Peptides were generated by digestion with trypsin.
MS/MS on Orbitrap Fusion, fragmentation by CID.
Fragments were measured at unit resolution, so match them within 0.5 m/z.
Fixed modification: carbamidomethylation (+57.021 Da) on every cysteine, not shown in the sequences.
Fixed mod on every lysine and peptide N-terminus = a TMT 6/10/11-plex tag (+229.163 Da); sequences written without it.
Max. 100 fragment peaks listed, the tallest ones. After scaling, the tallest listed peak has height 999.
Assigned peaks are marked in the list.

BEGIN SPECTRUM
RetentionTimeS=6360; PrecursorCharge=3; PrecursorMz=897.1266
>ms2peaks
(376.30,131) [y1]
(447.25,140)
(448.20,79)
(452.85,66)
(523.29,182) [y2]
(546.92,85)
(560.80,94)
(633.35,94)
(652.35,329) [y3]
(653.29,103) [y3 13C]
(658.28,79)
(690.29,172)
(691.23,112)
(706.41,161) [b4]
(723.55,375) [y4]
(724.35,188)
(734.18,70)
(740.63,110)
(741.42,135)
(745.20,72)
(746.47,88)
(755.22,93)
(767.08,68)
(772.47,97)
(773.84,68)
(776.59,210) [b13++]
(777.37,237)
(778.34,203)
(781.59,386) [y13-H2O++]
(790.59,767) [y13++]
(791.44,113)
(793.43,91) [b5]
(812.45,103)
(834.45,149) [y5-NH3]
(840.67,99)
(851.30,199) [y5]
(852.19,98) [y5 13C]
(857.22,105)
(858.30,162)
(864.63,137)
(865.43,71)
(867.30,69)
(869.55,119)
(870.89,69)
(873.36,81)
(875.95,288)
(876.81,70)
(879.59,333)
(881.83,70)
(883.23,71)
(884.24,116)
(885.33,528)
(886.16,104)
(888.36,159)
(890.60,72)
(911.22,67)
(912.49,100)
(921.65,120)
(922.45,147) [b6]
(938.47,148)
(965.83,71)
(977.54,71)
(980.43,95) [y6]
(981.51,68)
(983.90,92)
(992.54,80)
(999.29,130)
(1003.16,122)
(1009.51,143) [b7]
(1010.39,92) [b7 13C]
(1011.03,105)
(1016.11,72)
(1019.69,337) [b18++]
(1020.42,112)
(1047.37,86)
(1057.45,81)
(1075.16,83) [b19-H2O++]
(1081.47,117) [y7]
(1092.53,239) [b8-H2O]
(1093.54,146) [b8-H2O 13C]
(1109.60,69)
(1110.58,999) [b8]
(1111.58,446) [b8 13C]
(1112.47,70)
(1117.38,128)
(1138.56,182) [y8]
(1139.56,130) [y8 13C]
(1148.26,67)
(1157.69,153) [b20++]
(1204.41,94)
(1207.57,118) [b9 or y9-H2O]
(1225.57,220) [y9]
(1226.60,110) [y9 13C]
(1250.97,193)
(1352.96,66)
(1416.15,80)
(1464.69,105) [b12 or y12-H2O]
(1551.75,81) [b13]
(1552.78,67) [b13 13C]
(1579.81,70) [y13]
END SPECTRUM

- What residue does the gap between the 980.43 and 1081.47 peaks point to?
  Spacing 101.04 -> threonine (T), residue mass 101.05.

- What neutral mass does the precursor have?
  Take the m/z, subtract 1.00728, multiply what remains by 3, and you get 2688.358 Da.

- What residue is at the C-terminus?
  It is lysine (K).

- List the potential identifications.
  YSILSESTPGSLSGTEQAEM(ox)K - 0.99

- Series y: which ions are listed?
  y1, y2, y3, y4, y5, y6, y7, y8, y9 and y13.

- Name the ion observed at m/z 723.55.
  The m/z 723.55 peak is y4, meaning the last 4 residues (AEMK), charge 1+.